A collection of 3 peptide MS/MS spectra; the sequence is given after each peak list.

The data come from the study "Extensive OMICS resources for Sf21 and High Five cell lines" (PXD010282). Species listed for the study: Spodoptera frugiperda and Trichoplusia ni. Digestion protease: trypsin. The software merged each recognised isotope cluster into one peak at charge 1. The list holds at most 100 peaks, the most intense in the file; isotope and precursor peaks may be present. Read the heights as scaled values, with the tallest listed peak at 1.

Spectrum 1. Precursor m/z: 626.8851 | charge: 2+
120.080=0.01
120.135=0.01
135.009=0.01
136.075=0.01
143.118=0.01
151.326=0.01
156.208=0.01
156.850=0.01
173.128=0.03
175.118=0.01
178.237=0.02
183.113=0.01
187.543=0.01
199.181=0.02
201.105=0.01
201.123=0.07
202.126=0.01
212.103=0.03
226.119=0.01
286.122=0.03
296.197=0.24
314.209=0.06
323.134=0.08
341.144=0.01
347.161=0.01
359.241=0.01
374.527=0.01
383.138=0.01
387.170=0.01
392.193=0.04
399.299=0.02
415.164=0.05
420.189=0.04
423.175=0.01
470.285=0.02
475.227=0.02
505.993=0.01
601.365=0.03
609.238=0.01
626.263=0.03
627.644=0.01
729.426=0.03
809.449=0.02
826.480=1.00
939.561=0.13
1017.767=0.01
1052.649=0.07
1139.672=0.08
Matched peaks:
  175.118 y1 +R
  359.241 y3 +AL
  601.365 y5 +LE
  729.426 y6 +Q
  826.480 y7 +P
  939.561 y8 +L
  470.285 y8++
  1052.649 y9 +I
  1139.672 y10 +S
  201.123 b2 +IS
  314.209 b3 +I
  809.449 y7-NH3
  183.113 b2-H2O
  296.197 b3-H2O
  173.128 a2
  226.119 internal-PQ
  202.126 b2 isotope
Assignment: ISILPQLEALR
Probability correct: 99%
Mods: none; Calculated monoisotopic mass: 1251.7551 Da

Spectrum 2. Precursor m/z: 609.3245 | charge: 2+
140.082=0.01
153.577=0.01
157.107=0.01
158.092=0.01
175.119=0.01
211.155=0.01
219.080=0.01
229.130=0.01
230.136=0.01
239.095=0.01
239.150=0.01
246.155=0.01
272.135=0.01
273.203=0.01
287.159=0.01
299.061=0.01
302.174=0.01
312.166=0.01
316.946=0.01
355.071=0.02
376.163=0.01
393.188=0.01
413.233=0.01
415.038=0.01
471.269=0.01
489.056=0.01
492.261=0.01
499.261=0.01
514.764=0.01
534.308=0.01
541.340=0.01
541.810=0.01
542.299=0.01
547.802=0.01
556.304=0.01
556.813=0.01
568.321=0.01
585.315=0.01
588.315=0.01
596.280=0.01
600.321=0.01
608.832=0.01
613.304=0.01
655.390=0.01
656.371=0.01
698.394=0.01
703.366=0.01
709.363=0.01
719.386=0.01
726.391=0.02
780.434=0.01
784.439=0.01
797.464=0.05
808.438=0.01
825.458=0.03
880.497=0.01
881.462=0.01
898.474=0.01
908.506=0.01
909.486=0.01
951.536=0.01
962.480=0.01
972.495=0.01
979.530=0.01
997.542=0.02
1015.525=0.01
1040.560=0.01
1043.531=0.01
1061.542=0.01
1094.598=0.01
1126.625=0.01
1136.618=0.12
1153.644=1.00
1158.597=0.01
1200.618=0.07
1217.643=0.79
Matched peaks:
  175.119 y1 +R
  246.155 y2 +A
  393.188 y3 +M(+15.99)
  492.261 y4 +V
  719.386 y6 +NL
  962.480 y8 +NE
  1061.542 y9 +V
  499.261 b4
  613.304 b5 +N
  726.391 b6 +L
  825.458 b7 +V
  413.233 b7++
  972.495 b8 +M(+15.99)
  1043.531 b9 +A
  157.107 y1-H2O
  158.092 y1-NH3
  229.130 y2-NH3
  376.163 y3-NH3
  588.315 y5-NH3
  655.390 y6-CH4SO
  898.474 y8-CH4SO
  997.542 y9-CH4SO
  239.150 b2-NH3
  596.280 b5-NH3
  709.363 b6-NH3
  808.438 b7-NH3
  979.530 b9-CH4SO
  471.269 a4
  698.394 a6
  797.464 a7
  600.321 precursor-H2O++
  1217.643 precursor
Assignment: RVNENLVM(+15.99)AR
Probability correct: 90%
Mods: oxidation on M8; Calculated monoisotopic mass: 1216.6346 Da

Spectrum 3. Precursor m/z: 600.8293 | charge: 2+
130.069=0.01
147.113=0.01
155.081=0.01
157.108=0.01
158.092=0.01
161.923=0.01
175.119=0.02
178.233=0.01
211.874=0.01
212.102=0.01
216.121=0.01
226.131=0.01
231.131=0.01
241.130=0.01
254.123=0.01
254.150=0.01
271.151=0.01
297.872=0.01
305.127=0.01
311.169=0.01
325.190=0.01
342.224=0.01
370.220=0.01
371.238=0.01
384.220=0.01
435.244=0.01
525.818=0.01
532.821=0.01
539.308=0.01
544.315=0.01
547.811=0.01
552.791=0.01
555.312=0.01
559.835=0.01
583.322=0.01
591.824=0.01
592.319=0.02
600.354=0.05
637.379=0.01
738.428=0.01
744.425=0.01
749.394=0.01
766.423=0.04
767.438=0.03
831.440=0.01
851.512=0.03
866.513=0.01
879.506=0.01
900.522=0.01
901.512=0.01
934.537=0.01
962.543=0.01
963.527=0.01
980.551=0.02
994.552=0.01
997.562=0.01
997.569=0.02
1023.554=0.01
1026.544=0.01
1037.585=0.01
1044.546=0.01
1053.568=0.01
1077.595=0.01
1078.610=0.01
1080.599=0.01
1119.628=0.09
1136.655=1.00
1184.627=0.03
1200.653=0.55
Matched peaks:
  175.119 y1 +R
  435.244 y3 +IM(+15.99)
  831.440 y7
  1044.546 y9 +NV
  271.151 b2 +RN
  370.220 b3 +V
  637.379 b6 +PGL
  766.423 b7 +E
  879.506 b8 +I
  1026.544 b9 +M(+15.99)
  157.108 y1-H2O
  158.092 y1-NH3
  305.127 y2-NH3
  371.238 y3-CH4SO
  767.438 y7-CH4SO
  866.513 y8-CH4SO
  980.551 y9-CH4SO
  254.123 b2-NH3
  749.394 b7-NH3
  962.543 b9-CH4SO
  342.224 a3
  738.428 a7
  851.512 a8
  591.824 precursor-H2O++
  592.319 precursor-NH3++
  1200.653 precursor
Assignment: RNVPGLEIM(+15.99)R
Probability correct: 90%
Mods: oxidation on M9; Calculated monoisotopic mass: 1199.6445 Da